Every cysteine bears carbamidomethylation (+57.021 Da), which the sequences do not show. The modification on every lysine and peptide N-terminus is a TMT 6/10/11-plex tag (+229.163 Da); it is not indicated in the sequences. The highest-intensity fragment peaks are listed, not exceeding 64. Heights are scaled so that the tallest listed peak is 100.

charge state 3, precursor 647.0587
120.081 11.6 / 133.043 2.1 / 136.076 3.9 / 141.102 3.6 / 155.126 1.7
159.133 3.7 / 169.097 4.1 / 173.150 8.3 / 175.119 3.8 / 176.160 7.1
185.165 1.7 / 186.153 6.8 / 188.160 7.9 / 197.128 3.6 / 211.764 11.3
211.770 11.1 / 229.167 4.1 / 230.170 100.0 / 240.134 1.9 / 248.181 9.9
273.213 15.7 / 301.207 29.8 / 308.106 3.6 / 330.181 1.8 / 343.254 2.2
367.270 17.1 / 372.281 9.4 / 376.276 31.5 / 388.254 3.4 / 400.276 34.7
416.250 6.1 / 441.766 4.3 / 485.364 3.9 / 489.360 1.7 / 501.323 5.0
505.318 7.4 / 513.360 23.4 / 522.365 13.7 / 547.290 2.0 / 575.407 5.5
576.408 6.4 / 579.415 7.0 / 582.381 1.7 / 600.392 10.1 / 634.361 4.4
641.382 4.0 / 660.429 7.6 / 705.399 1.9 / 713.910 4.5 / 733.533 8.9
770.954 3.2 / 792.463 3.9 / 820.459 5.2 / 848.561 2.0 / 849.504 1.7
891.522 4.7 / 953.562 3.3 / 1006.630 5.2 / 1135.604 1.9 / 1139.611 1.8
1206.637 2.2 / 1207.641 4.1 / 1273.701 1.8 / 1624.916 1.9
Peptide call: AVIFCLSADKK
Probability correct: 99%
Explained intensity: 62%
Bond coverage: 9 of 10
Ion assignments:
120.081 11.6 (immonium F) / 133.043 2.1 (immonium C(cam)) / 136.076 3.9 (?) / 141.102 3.6 (?) / 155.126 1.7 (?)
159.133 3.7 (?) / 169.097 4.1 (?) / 173.150 8.3 (?) / 175.119 3.8 (?) / 176.160 7.1 (?)
185.165 1.7 (?) / 186.153 6.8 (?) / 188.160 7.9 (?) / 197.128 3.6 (?) / 211.764 11.3 (?)
211.770 11.1 (?) / 229.167 4.1 (?) / 230.170 100.0 (whole tag) / 240.134 1.9 (?) / 248.181 9.9 (?)
273.213 15.7 (a1) / 301.207 29.8 (b1) / 308.106 3.6 (internal FC) / 330.181 1.8 (?) / 343.254 2.2 (?)
367.270 17.1 (y2^2) / 372.281 9.4 (a2) / 376.276 31.5 (y1) / 388.254 3.4 (?) / 400.276 34.7 (b2)
416.250 6.1 (?) / 441.766 4.3 (?) / 485.364 3.9 (a3) / 489.360 1.7 (?) / 501.323 5.0 (?)
505.318 7.4 (?) / 513.360 23.4 (b3) / 522.365 13.7 (?) / 547.290 2.0 (?) / 575.407 5.5 (?)
576.408 6.4 (?) / 579.415 7.0 (?) / 582.381 1.7 (?) / 600.392 10.1 (?) / 634.361 4.4 (?)
641.382 4.0 (precursor-NH3^3) / 660.429 7.6 (b4) / 705.399 1.9 (y8-NH3^2) / 713.910 4.5 (y8^2) / 733.533 8.9 (y2)
770.954 3.2 (?) / 792.463 3.9 (a5) / 820.459 5.2 (b5) / 848.561 2.0 (y3) / 849.504 1.7 (?)
891.522 4.7 (?) / 953.562 3.3 (?) / 1006.630 5.2 (y5) / 1135.604 1.9 (?) / 1139.611 1.8 (?)
1206.637 2.2 (b9) / 1207.641 4.1 (?) / 1273.701 1.8 (?) / 1624.916 1.9 (?)
Likely co-fragmented peptide: LASVPAGGAVAVSAAPGSAAPAAGSAPAAAEEK, charge 5, m/z 647.36; its peaks: b3 501.323, y2 505.318, b4 600.392, y3 634.361, b9 953.562

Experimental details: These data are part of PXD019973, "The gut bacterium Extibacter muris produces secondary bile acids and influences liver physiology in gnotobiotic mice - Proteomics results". Organism of origin: Mus musculus. Recorded for this sample: material: liver. Peptides were generated by digestion with trypsin. Instrument used: Q Exactive HF.